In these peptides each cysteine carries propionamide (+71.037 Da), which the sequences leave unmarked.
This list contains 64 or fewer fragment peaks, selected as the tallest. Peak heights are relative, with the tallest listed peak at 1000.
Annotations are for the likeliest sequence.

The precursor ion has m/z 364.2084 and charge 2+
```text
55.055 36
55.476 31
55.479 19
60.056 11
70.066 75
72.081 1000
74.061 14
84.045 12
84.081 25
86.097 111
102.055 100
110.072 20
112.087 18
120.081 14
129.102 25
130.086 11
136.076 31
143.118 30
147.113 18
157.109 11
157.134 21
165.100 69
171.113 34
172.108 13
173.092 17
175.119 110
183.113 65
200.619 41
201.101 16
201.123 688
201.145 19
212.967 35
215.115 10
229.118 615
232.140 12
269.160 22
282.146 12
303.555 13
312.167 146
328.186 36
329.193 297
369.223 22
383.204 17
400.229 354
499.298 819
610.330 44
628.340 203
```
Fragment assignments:
175.119	y1
232.140	y2
329.193	y3
400.229	y4
200.619	y4++
499.298	y5
628.340	y6
229.118	b2
328.186	b3
157.109	y1-H2O
215.115	y2-NH3
312.167	y3-NH3
383.204	y4-NH3
610.330	y6-H2O
201.123	a2
143.118	VA-CO internal
171.113	VA internal
70.066	imm P
72.081	imm V
84.045	imm E-H2O
102.055	imm E
112.087	imm R-NH3
Possible identities:
- VEVAPGR: 99%
Modified residues: none
Formula: C31H54N10O10
Precursor error: -0.3 ppm
Intensity explained: 87%
Cleavages seen: 6 of 6
Protein: N-acyl-aliphatic-L-amino acid amidohydrolase (ACY1, F6REA4)
Location: 52-58
Taxon: Bos taurus
Measured neutral mass: 726.402 Da
Order taken from the database: none

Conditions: The sample originates from Bos taurus. Conditions of this sample: strain: German Holstein; material: kidney cortex and medulla; medium: total mixed ration, 15% crude protein. Digestion enzyme: trypsin. Source instrument: Q Exactive HF.